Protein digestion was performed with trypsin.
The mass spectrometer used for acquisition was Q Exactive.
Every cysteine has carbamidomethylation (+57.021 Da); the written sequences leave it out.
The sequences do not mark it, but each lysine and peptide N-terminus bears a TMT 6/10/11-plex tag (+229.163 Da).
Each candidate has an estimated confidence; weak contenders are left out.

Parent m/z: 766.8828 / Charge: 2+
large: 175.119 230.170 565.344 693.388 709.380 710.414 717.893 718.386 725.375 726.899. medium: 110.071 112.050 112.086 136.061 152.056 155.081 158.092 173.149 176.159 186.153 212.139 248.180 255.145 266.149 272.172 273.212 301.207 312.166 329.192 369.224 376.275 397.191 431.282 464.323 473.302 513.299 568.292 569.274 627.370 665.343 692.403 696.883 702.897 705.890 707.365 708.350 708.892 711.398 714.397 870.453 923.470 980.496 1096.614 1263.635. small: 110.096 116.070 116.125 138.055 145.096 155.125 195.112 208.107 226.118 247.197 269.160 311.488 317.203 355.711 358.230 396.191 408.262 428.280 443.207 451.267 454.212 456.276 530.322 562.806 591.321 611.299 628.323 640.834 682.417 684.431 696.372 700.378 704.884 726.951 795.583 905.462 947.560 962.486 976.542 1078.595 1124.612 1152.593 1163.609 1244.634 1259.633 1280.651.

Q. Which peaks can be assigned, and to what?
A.
y7+: 725.375
b5-H3PO4+: 710.414
precursor-H3PO4++: 717.893
cleaved tag: 230.170
y1+: 175.119
b2+: 473.302
y7-NH3+: 708.350
y3-NH3+: 312.166
imm. R-NH3: 112.086
y2-NH3+: 255.145
y2+: 272.172
internal PPAM: 397.191
y1-NH3+: 158.092
b3-NH3+: 513.299
b4+: 627.370
internal PPA: 266.149
y3+: 329.192
y6-NH3+: 611.299
y10-H3PO4+: 962.486
b3+: 530.322
b2-NH3+: 456.276
y6+: 628.323
b1+: 317.203
y4-NH3+: 443.207
internal PPAMG: 454.212
b10-H3PO4+: 1163.609

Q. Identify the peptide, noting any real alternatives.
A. SRGPT[Phospho]PPAMGPR
Confidence: 0.99

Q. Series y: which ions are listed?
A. y1, y2, y3, y6 and y7.

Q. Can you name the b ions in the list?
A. b1, b2, b3 and b4.

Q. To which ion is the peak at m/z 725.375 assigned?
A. m/z 725.375 corresponds to y7+, i.e. the last 7 residues (PPAMGPR), charge 1+.